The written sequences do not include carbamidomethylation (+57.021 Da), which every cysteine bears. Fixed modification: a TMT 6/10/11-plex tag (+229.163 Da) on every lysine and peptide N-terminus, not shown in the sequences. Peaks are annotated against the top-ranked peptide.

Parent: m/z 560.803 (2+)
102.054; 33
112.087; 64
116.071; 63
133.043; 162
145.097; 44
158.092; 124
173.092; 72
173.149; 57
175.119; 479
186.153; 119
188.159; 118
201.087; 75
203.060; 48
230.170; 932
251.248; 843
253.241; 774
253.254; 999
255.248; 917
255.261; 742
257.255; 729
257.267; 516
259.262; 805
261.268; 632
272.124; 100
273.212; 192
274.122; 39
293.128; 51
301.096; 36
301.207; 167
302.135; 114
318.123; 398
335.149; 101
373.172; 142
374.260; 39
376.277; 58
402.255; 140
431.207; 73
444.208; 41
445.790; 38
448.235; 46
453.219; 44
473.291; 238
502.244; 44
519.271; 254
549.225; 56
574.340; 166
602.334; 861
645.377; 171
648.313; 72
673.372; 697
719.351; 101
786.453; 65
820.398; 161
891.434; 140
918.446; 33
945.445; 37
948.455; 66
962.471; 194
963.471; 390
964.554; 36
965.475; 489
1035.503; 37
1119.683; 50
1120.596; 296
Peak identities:
* 175.119 = y1 +R
* 335.149 = y2 +C
* 448.235 = y3 +I
* 519.271 = y4 +A
* 648.313 = y5 +E
* 719.351 = y6 +A
* 820.398 = y7 +T
* 301.207 = b1 +A
* 402.255 = b2 +T
* 473.291 = b3 +A
* 602.334 = b4 +E
* 673.372 = b5 +A
* 786.453 = b6 +I
* 158.092 = y1-NH3
* 318.123 = y2-NH3
* 431.207 = y3-NH3
* 502.244 = y4-NH3
* 273.212 = a1
* 374.260 = a2
* 574.340 = a4
* 645.377 = a5
* 1120.596 = precursor
* 272.124 = AEA internal
* 302.135 = TAE internal
* 373.172 = TAEA internal
* 102.054 = E immonium
* 112.087 = R-NH3 immonium
* 133.043 = C(cam) immonium
* 230.170 = cleaved tag
Suggested sequence: ATAEAICR [very strong]
Chemical formula: C43[13C]4H82N13[15N]O15S; Intensity explained: 41%; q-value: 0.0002; Observed mass: 1119.591 Da

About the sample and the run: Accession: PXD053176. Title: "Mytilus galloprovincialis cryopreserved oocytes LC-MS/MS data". Sample organism: Mytilus galloprovincialis. The sample: material: oocytes; multiplexed conditions: seawater control, DMSO 1.5 M, ethylene glycol 1.5 M, each cryoprotectant with flash freezing or monitored slow freezing; fraction: 3. Peptides were generated by digestion with trypsin. The measurements were made on LTQ Orbitrap Elite.